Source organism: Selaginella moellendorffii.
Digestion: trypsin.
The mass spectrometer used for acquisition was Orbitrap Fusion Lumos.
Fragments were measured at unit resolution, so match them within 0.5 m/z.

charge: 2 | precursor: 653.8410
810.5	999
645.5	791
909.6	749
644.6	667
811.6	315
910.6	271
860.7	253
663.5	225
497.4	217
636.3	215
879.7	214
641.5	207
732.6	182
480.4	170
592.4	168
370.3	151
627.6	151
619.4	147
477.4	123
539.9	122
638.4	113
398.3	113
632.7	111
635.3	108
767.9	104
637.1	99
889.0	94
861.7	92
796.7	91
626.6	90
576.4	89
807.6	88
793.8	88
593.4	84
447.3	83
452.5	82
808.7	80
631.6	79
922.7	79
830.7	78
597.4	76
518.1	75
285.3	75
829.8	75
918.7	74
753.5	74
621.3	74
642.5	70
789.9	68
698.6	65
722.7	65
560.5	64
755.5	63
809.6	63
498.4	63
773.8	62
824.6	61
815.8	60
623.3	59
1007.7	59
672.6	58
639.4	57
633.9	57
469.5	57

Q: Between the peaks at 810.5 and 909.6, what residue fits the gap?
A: Gap: 99.1 | Match: valine (V) | Residue mass: 99.1

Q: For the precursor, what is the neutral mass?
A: That works out to 1305.667 Da: (m/z − 1.00728) × 2.

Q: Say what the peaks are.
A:
mz,ion
477.4,y4
592.4,y5
663.5,y6
810.5,y7
909.6,y8
597.4,y11²⁺
398.3,b4
497.4,b5
644.6,b6
830.7,b8
480.4,b5-NH3
627.6,b6-NH3
698.6,b7-NH3
370.3,a4
469.5,a5
498.4,b5 13C
593.4,y5 13C
811.6,y7 13C
910.6,y8 13C

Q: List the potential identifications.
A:
* LGNIVFADSSQR - very strong, 99%

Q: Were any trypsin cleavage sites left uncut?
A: No.

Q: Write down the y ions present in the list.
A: y4, y5, y6, y7, y8 and y11.